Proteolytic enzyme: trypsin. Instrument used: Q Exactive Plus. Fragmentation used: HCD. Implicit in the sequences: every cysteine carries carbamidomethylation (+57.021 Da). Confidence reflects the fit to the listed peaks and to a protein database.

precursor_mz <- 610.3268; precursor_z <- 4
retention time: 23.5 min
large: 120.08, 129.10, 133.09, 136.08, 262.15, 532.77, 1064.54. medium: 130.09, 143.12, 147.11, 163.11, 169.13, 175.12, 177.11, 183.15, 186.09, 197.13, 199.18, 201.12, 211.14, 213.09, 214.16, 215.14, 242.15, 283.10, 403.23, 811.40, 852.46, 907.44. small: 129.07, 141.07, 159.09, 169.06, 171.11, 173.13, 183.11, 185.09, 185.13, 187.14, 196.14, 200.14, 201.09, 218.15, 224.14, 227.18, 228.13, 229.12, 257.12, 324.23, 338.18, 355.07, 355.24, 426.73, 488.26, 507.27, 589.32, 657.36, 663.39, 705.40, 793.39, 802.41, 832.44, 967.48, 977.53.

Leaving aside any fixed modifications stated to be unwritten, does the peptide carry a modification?
No, nothing to report.

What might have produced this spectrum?
ANALHATNNLQIIPDFSLKDSR, probability 99%

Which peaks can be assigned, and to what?
262.15 is y2, 532.77 is y9^2, 120.08 is imm F, 1064.54 is y9, 175.12 is y1, 907.44 is b9, 186.09 is b2, 852.46 is y7, 169.06 is b2-NH3, 257.12 is b3, 705.40 is y6, 426.73 is y7^2, 589.32 is y10^2, 793.39 is b8, 967.48 is y8, 507.27 is b5, 355.24 is int(LQI), 324.23 is int(IIP)

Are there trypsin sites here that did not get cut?
1 missed, following K19.

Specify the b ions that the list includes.
b2, b3, b5, b8 and b9.